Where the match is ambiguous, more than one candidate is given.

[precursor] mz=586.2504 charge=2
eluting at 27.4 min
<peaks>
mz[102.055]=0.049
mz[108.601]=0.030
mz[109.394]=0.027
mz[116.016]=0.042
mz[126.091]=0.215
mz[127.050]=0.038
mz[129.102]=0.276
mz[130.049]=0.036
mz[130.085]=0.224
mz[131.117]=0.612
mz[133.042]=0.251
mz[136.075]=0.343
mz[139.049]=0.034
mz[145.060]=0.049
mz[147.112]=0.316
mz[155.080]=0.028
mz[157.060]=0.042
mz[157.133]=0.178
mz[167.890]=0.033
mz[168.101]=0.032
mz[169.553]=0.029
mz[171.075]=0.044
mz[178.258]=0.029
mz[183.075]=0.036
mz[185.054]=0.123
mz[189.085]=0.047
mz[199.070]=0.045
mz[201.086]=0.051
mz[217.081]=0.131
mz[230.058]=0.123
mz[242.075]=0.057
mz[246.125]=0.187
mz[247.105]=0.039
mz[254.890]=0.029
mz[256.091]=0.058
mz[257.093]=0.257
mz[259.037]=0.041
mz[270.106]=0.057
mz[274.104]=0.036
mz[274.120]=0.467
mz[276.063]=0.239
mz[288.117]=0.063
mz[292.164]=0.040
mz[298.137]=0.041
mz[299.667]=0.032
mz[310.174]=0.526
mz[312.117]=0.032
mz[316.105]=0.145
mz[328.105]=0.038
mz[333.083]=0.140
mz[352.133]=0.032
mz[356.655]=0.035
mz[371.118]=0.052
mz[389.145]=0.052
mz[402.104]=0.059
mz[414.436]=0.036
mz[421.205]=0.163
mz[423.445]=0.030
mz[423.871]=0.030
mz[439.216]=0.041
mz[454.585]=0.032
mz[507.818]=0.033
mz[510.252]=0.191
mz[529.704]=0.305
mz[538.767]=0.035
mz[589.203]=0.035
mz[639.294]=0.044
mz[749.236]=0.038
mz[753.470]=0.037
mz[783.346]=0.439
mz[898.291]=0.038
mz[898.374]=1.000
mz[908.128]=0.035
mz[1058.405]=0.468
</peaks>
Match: IC(cam)DGSEAEYK - 99%
Chemical formula: C48H74N12O20S
Intensity explained: 68%
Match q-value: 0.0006
From protein: Phosphoenolpyruvate carboxykinase [GTP] (bma-pck-1, A0A0J9XT10)
Position in protein: 112-121
Observed mass: 1170.486 Da
Termini: one end was not made by the enzyme
Residues whose order the peaks leave open: G4-S5
Peak annotations: 102.055 is imm(E), 127.050 is GS-H2O internal, 129.102 is y1-H2O, 130.085 is y1-NH3, 133.042 is imm(C(cam)), 136.075 is imm(Y), 145.060 is GS internal, 147.112 is y1, 183.075 is EA-H2O internal, 189.085 is SE-CO internal, 199.070 is SE-H2O internal, 201.086 is EA internal, 217.081 is SE internal, 246.125 is a2, 270.106 is SEA-H2O internal, 274.120 is b2, 276.063 is C(cam)D internal, 288.117 is SEA internal, 292.164 is y2-H2O, 310.174 is y2, 333.083 is C(cam)DG internal, 389.145 is b3, 421.205 is y3-H2O, 439.216 is y3, 510.252 is y4, 529.704 is y9 2+, 639.294 is y5, 783.346 is y7, 898.374 is y8, 1058.405 is y9

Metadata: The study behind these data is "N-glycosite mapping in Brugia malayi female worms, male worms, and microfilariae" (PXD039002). Derived from Brugia malayi. The sample: material: whole worms; time: adult female; treatment: PNGase F deglycosylation in 18O water; extract: total tryptic peptides (no enrichment). The sample was digested using trypsin. Fragmentation was carried out by HCD, with Q Exactive as the instrument.